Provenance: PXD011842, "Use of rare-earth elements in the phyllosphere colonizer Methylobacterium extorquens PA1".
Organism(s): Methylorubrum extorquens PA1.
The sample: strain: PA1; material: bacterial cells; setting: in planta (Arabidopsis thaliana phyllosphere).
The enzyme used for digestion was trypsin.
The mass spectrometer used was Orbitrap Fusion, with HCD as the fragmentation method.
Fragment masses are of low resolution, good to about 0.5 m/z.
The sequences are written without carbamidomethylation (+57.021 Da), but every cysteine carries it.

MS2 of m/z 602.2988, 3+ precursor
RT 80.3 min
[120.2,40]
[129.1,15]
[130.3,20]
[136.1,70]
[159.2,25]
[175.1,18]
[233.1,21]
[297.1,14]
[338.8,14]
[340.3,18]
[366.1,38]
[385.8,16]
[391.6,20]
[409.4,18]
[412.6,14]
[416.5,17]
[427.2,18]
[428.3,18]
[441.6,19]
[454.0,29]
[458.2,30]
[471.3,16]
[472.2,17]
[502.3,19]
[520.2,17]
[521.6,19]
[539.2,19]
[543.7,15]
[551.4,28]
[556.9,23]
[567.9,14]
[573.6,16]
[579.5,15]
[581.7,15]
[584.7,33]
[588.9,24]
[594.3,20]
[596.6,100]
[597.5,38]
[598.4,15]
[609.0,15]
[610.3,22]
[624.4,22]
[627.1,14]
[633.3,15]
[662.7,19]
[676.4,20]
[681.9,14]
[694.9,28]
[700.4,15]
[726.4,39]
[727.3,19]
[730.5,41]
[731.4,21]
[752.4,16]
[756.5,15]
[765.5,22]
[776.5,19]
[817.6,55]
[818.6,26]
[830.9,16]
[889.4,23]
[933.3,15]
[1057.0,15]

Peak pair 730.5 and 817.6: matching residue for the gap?
The separation is 87.1, consistent with serine (S) at residue mass 87.0.

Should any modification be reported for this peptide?
Modifications to report: none.

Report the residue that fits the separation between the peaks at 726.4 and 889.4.
Gap 163.0: tyrosine (Y), residue mass 163.1.

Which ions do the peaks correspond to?
y1-H2O 129.1; imm Y 136.1; y6++ 366.1; y4-H2O 502.3; y4 520.2; b6-NH3 594.3; precursor-H2O+++ 596.6; y5 or y11++ 633.3; b7 726.4; b7 isotope 727.3; y6 730.5; y6 isotope 731.4; y7 817.6; y7 isotope 818.6; b8 889.4

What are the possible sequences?
VPDNNADYVSPLEMLK [near certain, 99%]

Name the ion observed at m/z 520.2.
The ion y4 accounts for m/z 520.2: the last 4 residues (EMLK), charge 1+.

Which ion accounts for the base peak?
m/z 596.6: precursor-H2O+++, the whole peptide after loss of water.